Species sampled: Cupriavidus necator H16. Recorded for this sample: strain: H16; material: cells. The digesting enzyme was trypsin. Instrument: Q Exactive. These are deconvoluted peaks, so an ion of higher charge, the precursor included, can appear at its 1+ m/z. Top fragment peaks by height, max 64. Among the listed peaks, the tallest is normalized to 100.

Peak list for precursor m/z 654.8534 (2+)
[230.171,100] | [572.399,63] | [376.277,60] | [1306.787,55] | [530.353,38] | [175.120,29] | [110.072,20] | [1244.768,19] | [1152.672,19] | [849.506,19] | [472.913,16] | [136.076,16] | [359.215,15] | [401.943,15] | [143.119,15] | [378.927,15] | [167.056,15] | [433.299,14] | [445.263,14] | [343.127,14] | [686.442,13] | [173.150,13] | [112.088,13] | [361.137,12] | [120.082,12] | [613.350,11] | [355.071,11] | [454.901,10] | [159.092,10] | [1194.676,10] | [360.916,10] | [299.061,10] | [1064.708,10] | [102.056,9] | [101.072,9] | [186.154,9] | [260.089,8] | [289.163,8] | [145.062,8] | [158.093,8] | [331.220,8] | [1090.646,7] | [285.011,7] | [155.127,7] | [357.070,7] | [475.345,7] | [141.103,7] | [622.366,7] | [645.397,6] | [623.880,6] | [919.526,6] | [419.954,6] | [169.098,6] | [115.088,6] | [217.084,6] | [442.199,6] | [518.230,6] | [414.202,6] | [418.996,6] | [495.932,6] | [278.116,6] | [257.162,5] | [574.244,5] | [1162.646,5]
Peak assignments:
  230.171 whole tag
  572.399 y3
  376.277 y1
  849.506 y5
  136.076 imm Y
  343.127 b4-H2O
  686.442 y4
  361.137 b4
  260.089 b3
  145.062 b2
  475.345 y2
  442.199 b5-H2O
Proposed sequence: SGDTVYNPVK(tmt) [0.99]
Modifications: a TMT 6/10/11-plex tag on K10; Formula: C55[13C]4H94N13[15N]O19; Calculated monoisotopic mass: 1307.6924 Da; Cleavages seen: 8 of 9; Protein match: Elongation factor G (fusA, Q0K611); Location: 345-354; Protein's organism: Cupriavidus necator; Residues the ladder does not order: S1-G2